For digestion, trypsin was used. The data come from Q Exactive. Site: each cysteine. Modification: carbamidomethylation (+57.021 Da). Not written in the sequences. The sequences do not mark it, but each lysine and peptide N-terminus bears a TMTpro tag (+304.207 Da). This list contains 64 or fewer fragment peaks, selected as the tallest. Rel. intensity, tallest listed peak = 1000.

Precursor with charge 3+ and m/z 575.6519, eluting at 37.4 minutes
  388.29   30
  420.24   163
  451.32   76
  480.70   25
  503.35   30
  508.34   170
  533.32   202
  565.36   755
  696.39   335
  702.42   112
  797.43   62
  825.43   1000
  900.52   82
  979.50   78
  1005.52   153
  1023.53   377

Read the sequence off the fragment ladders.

Neutral precursor mass: 1723.934 Da, from m/z 575.6519 at charge 3+.

y ladder (C-terminus first), start = water + proton (19.018):
y1 451.32: +432.30 = K(+304.21)
y2 508.34: +57.02 = G
y3 565.36: +57.02 = G
y4 702.42: +137.06 = H
y6 900.52: +198.10 = a gap that may be P + T (this step gives no order)
Interval from the last y ion to the full peptide (MH+): 824.42 = a gap (residues unknown)

b ladder from the N-terminus, baseline proton = 1.007:
b1 420.24: +419.23 = D with the terminal +304.21
b2 533.32: +113.08 = L/I
b3 696.39: +163.07 = Y
b4 825.43: +129.04 = E
b6 1023.53: +198.10 = a gap that may be P + T (this step gives no order)

Together the steps give DLYE(198.10 Da)HGGK, with each open stretch written as its mass. Any L could be I.

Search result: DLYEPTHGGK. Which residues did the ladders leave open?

198.10: PT, 198.100 by calculation
Peptide mass: 1723.939 Da (calculated).

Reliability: high
Ion assignments:
b1	420.24
y1	451.32
y2	508.34
b2	533.32
y3	565.36
b3	696.39
y4	702.42
a4	797.43
b4	825.43
y6	900.52
b6-18	1005.52
b6	1023.53